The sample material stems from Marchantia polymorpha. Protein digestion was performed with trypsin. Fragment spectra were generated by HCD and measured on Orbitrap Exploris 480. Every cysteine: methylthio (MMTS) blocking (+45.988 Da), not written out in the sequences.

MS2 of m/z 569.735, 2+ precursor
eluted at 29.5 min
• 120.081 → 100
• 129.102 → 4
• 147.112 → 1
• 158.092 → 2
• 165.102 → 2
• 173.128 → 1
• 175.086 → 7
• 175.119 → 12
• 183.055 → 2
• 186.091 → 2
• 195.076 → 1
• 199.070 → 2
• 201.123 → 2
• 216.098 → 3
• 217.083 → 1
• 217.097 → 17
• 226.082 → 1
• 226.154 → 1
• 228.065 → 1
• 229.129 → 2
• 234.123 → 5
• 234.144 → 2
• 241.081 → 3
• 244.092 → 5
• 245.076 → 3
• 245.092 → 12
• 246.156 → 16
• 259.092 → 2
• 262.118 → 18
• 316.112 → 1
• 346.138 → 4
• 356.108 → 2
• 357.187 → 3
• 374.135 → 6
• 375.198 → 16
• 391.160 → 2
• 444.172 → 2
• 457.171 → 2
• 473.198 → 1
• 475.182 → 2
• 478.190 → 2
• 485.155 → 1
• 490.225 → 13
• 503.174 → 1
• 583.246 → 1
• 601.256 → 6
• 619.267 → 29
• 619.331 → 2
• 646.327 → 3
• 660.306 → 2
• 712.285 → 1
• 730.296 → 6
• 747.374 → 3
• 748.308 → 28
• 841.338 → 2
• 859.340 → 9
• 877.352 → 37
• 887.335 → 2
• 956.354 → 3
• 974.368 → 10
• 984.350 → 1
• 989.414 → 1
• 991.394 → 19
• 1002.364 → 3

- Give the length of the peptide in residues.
  9 amino acid residues.

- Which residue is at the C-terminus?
  It is arginine (R).

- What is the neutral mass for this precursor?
  1137.455 Da, obtained as 2 × (m/z − 1.00728).

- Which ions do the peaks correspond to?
  imm. F	120.081
y1-NH3	158.092
y1	175.119
int NE-CO	216.098
int ED-CO	217.083
int NE-H2O	226.082
y2-NH3	229.129
a2	234.123
int EE-H2O	241.081
int NE	244.092
int ED	245.076
b2-NH3	245.092
y2	246.156
int EE	259.092
b2	262.118
int DEA	316.112
y3-H2O	357.187
b3-NH3	374.135
y3	375.198
b3	391.160
y4-NH3	473.198
y4	490.225
b4-NH3	503.174
y5-H2O	601.256
y5	619.267
y6-H2O	730.296
y6	748.308
y7-H2O	859.340
y7	877.352
y8-NH3	974.368
y8	991.394

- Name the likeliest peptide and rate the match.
  FNEEEDEAR (prob. 99%)

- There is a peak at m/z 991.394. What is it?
  m/z 991.394 is due to y8, that is, the last 8 residues (NEEEDEAR), charge 1+.

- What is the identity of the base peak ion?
  m/z 120.081, ion imm. F, the immonium ion of phenylalanine.

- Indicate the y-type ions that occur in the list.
  y1, y2, y3, y4, y5, y6, y7 and y8.